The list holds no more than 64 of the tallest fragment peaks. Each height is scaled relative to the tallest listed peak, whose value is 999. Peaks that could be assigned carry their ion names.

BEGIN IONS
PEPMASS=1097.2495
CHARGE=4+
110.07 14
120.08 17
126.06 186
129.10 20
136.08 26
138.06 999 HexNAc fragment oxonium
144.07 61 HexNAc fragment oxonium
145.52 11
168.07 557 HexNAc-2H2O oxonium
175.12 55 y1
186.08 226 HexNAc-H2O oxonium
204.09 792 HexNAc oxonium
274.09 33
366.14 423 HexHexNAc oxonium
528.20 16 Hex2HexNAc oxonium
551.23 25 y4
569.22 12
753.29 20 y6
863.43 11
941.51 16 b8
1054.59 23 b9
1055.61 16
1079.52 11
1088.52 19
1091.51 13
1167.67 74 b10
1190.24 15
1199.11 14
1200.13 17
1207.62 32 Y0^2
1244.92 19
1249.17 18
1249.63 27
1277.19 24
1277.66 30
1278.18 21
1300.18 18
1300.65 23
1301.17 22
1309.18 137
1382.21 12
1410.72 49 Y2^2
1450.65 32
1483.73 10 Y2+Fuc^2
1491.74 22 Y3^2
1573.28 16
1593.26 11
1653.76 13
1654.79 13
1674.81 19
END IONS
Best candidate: KIESINQQLLPLGNISDNM[+15.9949]DR, glycosylated (about 1972 Da of glycan, composition uncertain)
Match confidence: good, 90%
Neutral mass: 4384.969 Da

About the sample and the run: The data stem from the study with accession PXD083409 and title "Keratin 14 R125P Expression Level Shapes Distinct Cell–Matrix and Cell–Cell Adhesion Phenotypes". The origin of the sample is Homo sapiens. Cells grown 72 h, crosslinked with DTBP, lysed in RIPA, cell bodies washed off, adhesion complexes scraped, acetone-precipitated, in-gel trypsin digested; nanoLC-MS/MS (UltiMate 3000, Q Exactive HF, 60 min gradient), Mascot/Scaffold spectral counting. Recorded for this sample: material: integrin adhesion complexes from keratinocytes; time: 72 h culture; extract: DTBP-crosslinked integrin adhesion complex isolation, in-gel trypsin digestion. The proteins had been digested by trypsin. Acquisition instrument: Q Exactive HF.